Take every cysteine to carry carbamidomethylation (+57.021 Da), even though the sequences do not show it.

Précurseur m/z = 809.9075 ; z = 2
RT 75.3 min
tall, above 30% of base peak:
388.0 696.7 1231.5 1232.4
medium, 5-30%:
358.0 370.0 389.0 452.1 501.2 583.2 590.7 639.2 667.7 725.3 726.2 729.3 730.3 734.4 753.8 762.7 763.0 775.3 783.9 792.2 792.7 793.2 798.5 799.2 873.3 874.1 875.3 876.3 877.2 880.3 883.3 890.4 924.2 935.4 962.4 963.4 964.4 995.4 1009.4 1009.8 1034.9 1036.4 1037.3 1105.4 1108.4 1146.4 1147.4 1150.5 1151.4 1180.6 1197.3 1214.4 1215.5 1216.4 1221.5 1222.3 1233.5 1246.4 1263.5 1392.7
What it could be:
- VANLANCFPMIPSGK [99%]
Modified residues: only the fixed ones
Calculated monoisotopic mass: 1617.8007 Da
Precursor error: -0.2 ppm
Share of listed intensity explained: 45%
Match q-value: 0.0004
Stretches of unproven order: V1-N3, P9-M10, P12-K15
Marked peaks: y4 at 388.0, y5 at 501.2, y7 at 729.3, y8 at 876.3, y9 at 1036.4, y10 at 1150.5, y11 at 1221.5, y12++ at 667.7, b6 at 583.2, b8 at 890.4, b11 at 1231.5, b5-NH3 at 452.1, b8-NH3 at 873.3, b11-NH3 at 1214.4, b7-H2O or y13++ at 725.3, y4 13C at 389.0, y7 13C at 730.3, b8-NH3 13C at 874.1, y8 13C at 877.2, y9 13C at 1037.3, b11-NH3 13C at 1215.5, y11 13C at 1222.3

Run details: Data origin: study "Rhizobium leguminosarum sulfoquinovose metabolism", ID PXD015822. The sample was obtained from Rhizobium cf. leguminosarum. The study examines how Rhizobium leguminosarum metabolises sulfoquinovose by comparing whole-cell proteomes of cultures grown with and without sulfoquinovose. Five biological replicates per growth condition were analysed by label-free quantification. Sample details: material: whole cell lysate; treatment: sulfoquinovose. Digested with trypsin. Instrument and fragmentation method: LTQ Orbitrap Elite, CID. Fragment masses are of low resolution, good to about 0.5 m/z.